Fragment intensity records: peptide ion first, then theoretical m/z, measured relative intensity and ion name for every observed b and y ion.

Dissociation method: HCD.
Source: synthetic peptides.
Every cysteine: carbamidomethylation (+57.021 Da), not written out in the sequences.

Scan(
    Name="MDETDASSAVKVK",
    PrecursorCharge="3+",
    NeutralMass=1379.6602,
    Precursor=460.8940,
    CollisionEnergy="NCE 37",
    peak_list=[(147.1128, 56.0, "y1"), (246.1812, 62.0, "y2"), (247.0747, 77.0, "b2"), (272.6945, 11.0, "y5^2"), (316.2105, 15.0, "y6^2"), (359.7265, 12.0, "y7^2"), (374.2762, 100.0, "y3"), (376.1173, 19.0, "b3"), (452.7585, 10.0, "y9^2"), (473.3446, 68.0, "y4"), (477.1650, 5.0, "b4"), (503.2824, 5.0, "y10^2"), (544.3817, 59.0, "y5"), (592.1919, 24.0, "b5"), (631.4138, 90.0, "y6"), (718.4457, 81.0, "y7"), (789.4828, 58.0, "y8"), (904.5098, 47.0, "y9"), (1005.5575, 27.0, "y10")]
)

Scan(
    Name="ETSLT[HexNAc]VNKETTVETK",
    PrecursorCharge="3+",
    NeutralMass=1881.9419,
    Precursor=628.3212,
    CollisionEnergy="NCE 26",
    peak_list=[(147.1128, 23.0, "y1"), (231.0975, 28.0, "b2"), (248.1605, 100.0, "y2"), (318.1296, 8.0, "b3"), (377.2031, 39.0, "y3"), (476.2715, 8.0, "y4"), (525.2773, 14.0, "y9^2"), (574.8115, 32.0, "y10^2"), (577.3192, 9.0, "y5"), (678.3668, 31.0, "y6"), (726.8751, 8.0, "y11^2"), (807.4094, 25.0, "y7"), (826.9331, 98.0, "y13^2"), (877.4569, 8.0, "y14^2"), (1049.5474, 53.0, "y9"), (1148.6157, 30.0, "y10")]
)

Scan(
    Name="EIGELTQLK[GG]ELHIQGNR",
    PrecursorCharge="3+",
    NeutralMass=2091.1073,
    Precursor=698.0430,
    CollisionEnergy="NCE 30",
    peak_list=[(175.1190, 8.0, "y1"), (243.1339, 17.0, "b2"), (300.1554, 14.0, "b3"), (346.1833, 15.0, "y3"), (362.6961, 5.0, "y6^2"), (419.2381, 4.0, "y7^2"), (429.1980, 9.0, "b4"), (474.2419, 28.0, "y4"), (483.7594, 5.0, "y8^2"), (587.3260, 26.0, "y5"), (604.8284, 37.0, "y9^2"), (661.3704, 44.0, "y10^2"), (724.3849, 40.0, "y6"), (725.3997, 34.0, "y11^2"), (775.9235, 89.0, "y12^2"), (832.4656, 54.0, "y13^2"), (837.4689, 19.0, "y7"), (884.4724, 4.0, "b8"), (896.9869, 7.0, "y14^2"), (925.4976, 100.0, "y15^2"), (966.5115, 22.0, "y8"), (1208.6494, 14.0, "y9"), (1321.7335, 7.0, "y10")]
)

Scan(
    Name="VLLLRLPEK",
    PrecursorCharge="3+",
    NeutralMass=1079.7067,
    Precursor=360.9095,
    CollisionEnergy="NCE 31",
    peak_list=[(147.1128, 61.0, "y1"), (213.1598, 19.0, "b2"), (373.2082, 28.0, "y3"), (378.2423, 19.0, "y6^2"), (434.7844, 65.0, "y7^2"), (486.2922, 10.0, "y4"), (491.3264, 23.0, "y8^2"), (642.3933, 37.0, "y5"), (755.4774, 100.0, "y6"), (868.5615, 48.0, "y7")]
)

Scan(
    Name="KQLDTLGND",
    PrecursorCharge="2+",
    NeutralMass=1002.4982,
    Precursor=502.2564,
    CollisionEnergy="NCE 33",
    peak_list=[(134.0448, 50.8, "y1"), (248.0877, 50.8, "y2"), (257.1608, 16.4, "b2"), (293.6634, 6.0, "b5^2"), (305.1092, 29.8, "y3"), (350.2054, 4.5, "b6^2"), (370.2449, 44.8, "b3"), (378.7162, 3.0, "b7^2"), (418.1932, 9.0, "y4"), (435.7376, 1.5, "b8^2"), (485.2718, 37.3, "b4"), (586.3195, 100.0, "b5"), (634.2679, 1.5, "y6"), (699.4036, 61.2, "b6"), (756.4250, 43.3, "b7"), (870.4680, 9.0, "b8"), (875.4105, 13.4, "y8")]
)

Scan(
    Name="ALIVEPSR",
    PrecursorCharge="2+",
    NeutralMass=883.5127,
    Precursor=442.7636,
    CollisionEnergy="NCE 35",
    peak_list=[(175.1190, 16.0, "y1"), (185.1284, 42.0, "b2"), (262.1510, 2.0, "y2"), (298.2125, 9.0, "b3"), (359.2037, 72.0, "y3"), (488.2463, 45.0, "y4"), (587.3148, 100.0, "y5"), (700.3988, 63.0, "y6")]
)

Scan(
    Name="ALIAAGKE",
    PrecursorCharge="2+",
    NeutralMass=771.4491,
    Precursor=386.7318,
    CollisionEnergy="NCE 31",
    peak_list=[(148.0604, 3.0, "y1"), (185.1284, 78.0, "b2"), (276.1554, 31.0, "y2"), (294.6712, 3.0, "y6^2"), (298.2125, 10.0, "b3"), (333.1768, 48.0, "y3"), (369.2496, 2.0, "b4"), (404.2140, 60.0, "y4"), (475.2511, 100.0, "y5"), (588.3351, 50.0, "y6"), (701.4192, 2.0, "y7")]
)

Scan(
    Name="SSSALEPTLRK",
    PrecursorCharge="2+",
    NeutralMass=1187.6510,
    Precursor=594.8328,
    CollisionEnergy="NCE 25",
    peak_list=[(147.1128, 2.0, "y1"), (175.0713, 6.0, "b2"), (262.1034, 4.0, "b3"), (303.2139, 2.0, "y2"), (333.1405, 15.0, "b4"), (372.2242, 1.0, "y6^2"), (428.7662, 5.0, "y7^2"), (446.2245, 12.0, "b5"), (464.2847, 9.0, "y8^2"), (507.8008, 31.0, "y9^2"), (517.3456, 1.0, "y4"), (521.7800, 1.0, "b10^2"), (551.3168, 8.0, "y10^2"), (575.2672, 11.0, "b6"), (614.3984, 100.0, "y5"), (743.4410, 49.0, "y6"), (856.5251, 31.0, "y7"), (927.5622, 9.0, "y8"), (1014.5942, 8.0, "y9"), (1042.5527, 3.0, "b10")]
)